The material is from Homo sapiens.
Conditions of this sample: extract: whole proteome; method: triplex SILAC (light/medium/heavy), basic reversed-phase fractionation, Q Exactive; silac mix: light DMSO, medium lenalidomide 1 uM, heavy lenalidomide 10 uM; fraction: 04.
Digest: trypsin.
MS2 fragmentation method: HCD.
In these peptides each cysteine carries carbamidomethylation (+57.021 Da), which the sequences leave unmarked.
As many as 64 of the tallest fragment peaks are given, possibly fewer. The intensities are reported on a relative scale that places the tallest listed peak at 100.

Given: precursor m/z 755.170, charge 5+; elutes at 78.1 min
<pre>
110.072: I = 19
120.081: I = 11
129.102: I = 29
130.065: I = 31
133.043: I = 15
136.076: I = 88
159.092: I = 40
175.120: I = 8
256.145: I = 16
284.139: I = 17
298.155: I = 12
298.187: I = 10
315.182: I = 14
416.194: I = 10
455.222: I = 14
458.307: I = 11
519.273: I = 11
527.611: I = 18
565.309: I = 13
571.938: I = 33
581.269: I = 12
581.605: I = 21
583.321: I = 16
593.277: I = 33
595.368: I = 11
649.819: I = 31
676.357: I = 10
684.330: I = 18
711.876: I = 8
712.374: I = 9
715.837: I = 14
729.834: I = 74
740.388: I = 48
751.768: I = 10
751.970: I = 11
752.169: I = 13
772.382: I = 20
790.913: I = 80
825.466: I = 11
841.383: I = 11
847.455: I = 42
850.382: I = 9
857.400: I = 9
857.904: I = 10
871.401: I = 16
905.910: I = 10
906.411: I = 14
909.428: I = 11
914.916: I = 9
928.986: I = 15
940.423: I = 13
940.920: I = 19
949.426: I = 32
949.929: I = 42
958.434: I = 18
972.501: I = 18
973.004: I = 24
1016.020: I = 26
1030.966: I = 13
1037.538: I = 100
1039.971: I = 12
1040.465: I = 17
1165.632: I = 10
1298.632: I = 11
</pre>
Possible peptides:
1. LRQENMHFEICPWSSYLTGAWKPDTEHAVIR | high, 99%
Modifications: only the fixed ones | Formula: C169H251N47O48S2 | Calculated monoisotopic mass: 3770.8086 Da | Observed mass: 3770.814 Da
Peak assignments:
- H immonium, 110.072
- F immonium, 120.081
- C(cam) immonium, 133.043
- Y immonium, 136.076
- W immonium, 159.092
- y1, 175.120
- internal PW-CO, 256.145
- internal PW, 284.139
- y5(2+), 298.187
- internal WK, 315.182
- internal TGAW, 416.194
- b7(2+), 455.222
- y4, 458.307
- y9(2+), 519.273
- y14(3+), 527.611
- y15(3+), 565.309
- b13(3+), 581.269
- b13(3+) iso1, 581.605
- y10(2+), 583.321
- b9(2+), 593.277
- y5, 595.368
- b10(2+), 649.819
- y11(2+), 676.357
- y12(2+), 711.876
- y12(2+) iso1, 712.374
- b11(2+), 729.834
- y13(2+), 740.388
- parent-NH3(5+), 751.768
- parent-NH3(5+) iso1, 751.970
- parent-NH3(5+) iso2, 752.169
- b6, 772.382
- y14(2+), 790.913
- y15(2+), 847.455
- b13(2+), 871.401
- b14-H2O(2+), 905.910
- b14-NH3(2+), 906.411
- b7, 909.428
- b14(2+), 914.916
- y16(2+), 928.986
- b15-H2O(2+), 949.426
- b15-H2O(2+) iso1, 949.929
- b15(2+), 958.434
- y17(2+), 972.501
- y17(2+) iso1, 973.004
- y18(2+), 1016.020
- b16-H2O(2+), 1030.966
- y9, 1037.538
- b16(2+), 1039.971
- b16(2+) iso1, 1040.465
- y10, 1165.632
- b10, 1298.632